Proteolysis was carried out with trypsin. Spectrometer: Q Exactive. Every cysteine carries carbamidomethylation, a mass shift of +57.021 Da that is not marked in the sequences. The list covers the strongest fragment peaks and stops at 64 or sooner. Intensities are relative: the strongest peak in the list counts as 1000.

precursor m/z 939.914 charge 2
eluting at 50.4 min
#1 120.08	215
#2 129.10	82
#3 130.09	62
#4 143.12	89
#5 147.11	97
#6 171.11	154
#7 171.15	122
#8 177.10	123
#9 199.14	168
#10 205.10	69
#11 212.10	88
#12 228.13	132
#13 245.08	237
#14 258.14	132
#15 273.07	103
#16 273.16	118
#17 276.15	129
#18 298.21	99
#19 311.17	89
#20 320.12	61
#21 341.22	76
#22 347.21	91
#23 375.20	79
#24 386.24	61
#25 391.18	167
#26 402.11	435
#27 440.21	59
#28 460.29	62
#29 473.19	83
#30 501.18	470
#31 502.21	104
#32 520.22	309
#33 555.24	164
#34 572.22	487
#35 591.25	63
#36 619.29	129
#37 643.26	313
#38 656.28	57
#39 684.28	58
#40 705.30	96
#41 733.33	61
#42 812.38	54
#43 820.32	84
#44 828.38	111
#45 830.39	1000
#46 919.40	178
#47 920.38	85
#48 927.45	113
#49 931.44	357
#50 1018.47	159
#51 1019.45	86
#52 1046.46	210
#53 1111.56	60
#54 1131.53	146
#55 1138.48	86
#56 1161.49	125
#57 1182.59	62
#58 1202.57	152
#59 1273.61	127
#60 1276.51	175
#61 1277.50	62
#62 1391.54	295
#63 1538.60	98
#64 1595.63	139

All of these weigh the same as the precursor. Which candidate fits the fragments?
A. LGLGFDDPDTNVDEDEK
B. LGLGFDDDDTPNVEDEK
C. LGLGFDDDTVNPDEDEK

B. Compare the matched b and y ions: 11 for A, 16 for B and 12 for C.

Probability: 99%
What each peak is:
y1: 147.11
y2: 276.15
y3: 391.18
y4: 520.22
y5: 619.29
y6: 733.33
y7: 830.39
y8: 931.44
y9: 1046.46
y10: 1161.49
y11: 1276.51
y12: 1391.54
y13: 1538.60
y14: 1595.63
b2: 171.11
b4: 341.22
y1-H2O: 129.10
y1-NH3: 130.09
y2-H2O: 258.14
y7-H2O: 812.38
a2: 143.12
int(GF-CO): 177.10
int(GF): 205.10
int(PN): 212.10
int(GLG): 228.13
int(ED): 245.08
int(PNV): 311.17
int(GFD): 320.12
int(GLGF): 375.20
int(PNVE): 440.21
int(VEDE): 473.19
int(PNVED): 555.24
int(PNVEDE): 684.28
imm F: 120.08